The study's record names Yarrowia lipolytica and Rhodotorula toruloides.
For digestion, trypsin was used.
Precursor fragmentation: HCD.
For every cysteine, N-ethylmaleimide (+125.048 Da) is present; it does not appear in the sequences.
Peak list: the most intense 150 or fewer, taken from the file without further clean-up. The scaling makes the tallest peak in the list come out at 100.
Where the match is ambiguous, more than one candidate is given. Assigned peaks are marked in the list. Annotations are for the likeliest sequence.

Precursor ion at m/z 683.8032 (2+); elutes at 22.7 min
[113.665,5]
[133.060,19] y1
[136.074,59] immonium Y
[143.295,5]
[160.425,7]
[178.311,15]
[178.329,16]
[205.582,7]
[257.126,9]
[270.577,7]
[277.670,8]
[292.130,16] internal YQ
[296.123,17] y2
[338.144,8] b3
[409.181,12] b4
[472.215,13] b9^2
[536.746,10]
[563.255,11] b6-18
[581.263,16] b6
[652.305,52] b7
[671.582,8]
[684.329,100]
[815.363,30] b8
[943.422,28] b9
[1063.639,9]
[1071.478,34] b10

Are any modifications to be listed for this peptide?
No, none.

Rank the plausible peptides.
  AEHATAAYQQYN (near certain, 99%)

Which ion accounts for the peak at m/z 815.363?
m/z 815.363 is identified as b8, representing the first 8 residues (AEHATAAY), charge 1+.

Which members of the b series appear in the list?
b3, b4, b6, b7, b8, b9 and b10.

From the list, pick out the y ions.
y1 and y2.

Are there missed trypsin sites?
None.